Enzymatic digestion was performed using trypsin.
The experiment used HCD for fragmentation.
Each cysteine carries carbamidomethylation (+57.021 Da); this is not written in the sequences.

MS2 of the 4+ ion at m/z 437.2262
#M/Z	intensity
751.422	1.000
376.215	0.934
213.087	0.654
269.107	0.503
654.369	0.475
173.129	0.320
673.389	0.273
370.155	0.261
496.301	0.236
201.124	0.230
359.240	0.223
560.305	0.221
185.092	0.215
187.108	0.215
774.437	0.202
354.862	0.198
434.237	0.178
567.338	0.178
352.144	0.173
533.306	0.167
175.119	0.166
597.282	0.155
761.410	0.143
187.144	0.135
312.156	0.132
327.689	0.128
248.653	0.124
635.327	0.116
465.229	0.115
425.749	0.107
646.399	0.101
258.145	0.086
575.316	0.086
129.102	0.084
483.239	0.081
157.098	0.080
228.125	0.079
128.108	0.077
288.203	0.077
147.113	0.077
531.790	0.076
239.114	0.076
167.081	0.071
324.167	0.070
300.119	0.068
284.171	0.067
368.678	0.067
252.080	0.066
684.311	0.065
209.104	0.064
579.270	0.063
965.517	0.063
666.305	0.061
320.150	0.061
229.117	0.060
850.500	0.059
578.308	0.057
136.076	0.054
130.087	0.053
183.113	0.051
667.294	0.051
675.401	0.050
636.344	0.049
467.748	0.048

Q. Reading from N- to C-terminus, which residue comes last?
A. R (arginine).

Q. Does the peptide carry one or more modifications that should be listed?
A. None to report.

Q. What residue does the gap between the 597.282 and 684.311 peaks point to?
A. For a gap of 87.029, the match is serine (S), with residue mass 87.032.

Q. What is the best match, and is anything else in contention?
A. MHTINSPDVPSAHAIR
Match confidence: 0.99

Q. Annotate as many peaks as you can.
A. 157.098 [int. SP-CO]; 167.081 [int. SP-H2O]; 175.119 [y_1]; 185.092 [int. SP]; 209.104 [int. AH]; 213.087 [int. PD]; 239.114 [int. HT]; 248.653 [y_4++]; 269.107 [b_2]; 284.171 [y_5++]; 288.203 [y_2]; 300.119 [int. SPD]; 312.156 [int. PDV]; 327.689 [y_6++]; 352.144 [b_3-H2O]; 354.862 [y_10+++]; 359.240 [y_3]; 370.155 [b_3]; 376.215 [y_7++]; 425.749 [y_8++]; 465.229 [b_4-H2O]; 483.239 [b_4]; 496.301 [y_4]; 531.790 [y_10++]; 567.338 [y_5]; 579.270 [b_5-H2O]; 597.282 [b_5]; 654.369 [y_6]; 666.305 [b_6-H2O]; 667.294 [b_6-NH3]; 684.311 [b_6]; 751.422 [y_7]; 965.517 [y_9]

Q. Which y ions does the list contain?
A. y1, y2, y3, y4, y5, y6, y7, y8, y9 and y10.